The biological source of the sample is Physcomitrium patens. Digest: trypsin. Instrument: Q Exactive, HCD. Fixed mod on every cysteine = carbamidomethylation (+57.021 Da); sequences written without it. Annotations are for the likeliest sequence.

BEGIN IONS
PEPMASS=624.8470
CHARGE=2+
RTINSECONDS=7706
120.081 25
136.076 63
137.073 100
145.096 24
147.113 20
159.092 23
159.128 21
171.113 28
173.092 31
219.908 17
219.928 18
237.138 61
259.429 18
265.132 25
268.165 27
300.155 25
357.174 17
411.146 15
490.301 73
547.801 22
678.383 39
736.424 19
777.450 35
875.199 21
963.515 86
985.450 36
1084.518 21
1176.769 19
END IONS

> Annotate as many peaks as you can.
147.113	y1
490.301	y4
678.383	y6
777.450	y7
963.515	y9
173.092	b2
268.165	b3-H2O
145.096	a2
300.155	int LGE
120.081	immonium F

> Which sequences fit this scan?
ATLGEVSTPFVK
Estimated confidence: confident

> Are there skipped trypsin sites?
Missed cleavages: none.

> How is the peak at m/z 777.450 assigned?
The peak at m/z 777.450 belongs to y7, i.e. the last 7 residues (VSTPFVK), charge 1+.